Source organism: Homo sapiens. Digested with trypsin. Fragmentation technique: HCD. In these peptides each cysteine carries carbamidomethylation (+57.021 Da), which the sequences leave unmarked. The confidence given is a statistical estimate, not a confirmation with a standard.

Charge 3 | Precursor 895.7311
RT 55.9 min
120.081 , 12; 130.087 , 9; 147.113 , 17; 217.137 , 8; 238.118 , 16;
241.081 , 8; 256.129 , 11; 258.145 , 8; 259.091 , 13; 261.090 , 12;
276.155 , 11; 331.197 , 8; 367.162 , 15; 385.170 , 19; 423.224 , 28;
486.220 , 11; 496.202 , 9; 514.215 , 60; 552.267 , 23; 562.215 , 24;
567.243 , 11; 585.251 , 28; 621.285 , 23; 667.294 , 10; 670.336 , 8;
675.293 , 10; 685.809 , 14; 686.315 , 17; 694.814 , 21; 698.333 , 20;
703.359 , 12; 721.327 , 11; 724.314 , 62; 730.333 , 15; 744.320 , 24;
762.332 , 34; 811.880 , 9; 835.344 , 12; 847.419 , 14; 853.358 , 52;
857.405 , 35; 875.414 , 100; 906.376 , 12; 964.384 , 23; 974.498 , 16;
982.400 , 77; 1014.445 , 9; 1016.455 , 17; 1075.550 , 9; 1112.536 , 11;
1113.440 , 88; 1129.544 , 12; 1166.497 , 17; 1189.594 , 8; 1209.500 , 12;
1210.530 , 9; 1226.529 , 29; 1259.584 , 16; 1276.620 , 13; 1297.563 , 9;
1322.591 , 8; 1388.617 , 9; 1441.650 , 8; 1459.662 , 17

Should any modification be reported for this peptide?
None to report.

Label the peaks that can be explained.
y1 +K 147.113, y2 +E 276.155, y3 +F 423.224, y4 +E 552.267, y5 +D 667.294, y6 +G 724.314, y7 +E 853.358, y8 +E 982.400, y9 +M 1113.440, y10 +L 1226.529, y11 +A 1297.563, b6 675.293, b7 +S 762.332, b8 +L 875.414, b12 1259.584, b13 +E 1388.617, b14 +A 1459.662, y1-17 130.087, y2-18 258.145, y7-18 835.344, y8-18 964.384, y10-17 1209.500, b7-18 744.320, b8-18 857.405, b11-18 1112.536, b14-18 1441.650, a8 847.419, internal PGT-18 238.118, internal EE-18 241.081, internal PGT 256.129, internal EE 259.091, internal ME 261.090, internal PGTE 385.170, internal PGTEE 514.215, internal PDSFD 562.215, internal PGTEEA 585.251, F immonium 120.081

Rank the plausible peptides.
IPDSFDSLPGTEEALMEEGDEFEK (99%)

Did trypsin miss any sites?
No.

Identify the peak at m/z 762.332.
m/z 762.332, ion b7, the first 7 residues (IPDSFDS), charge 1+.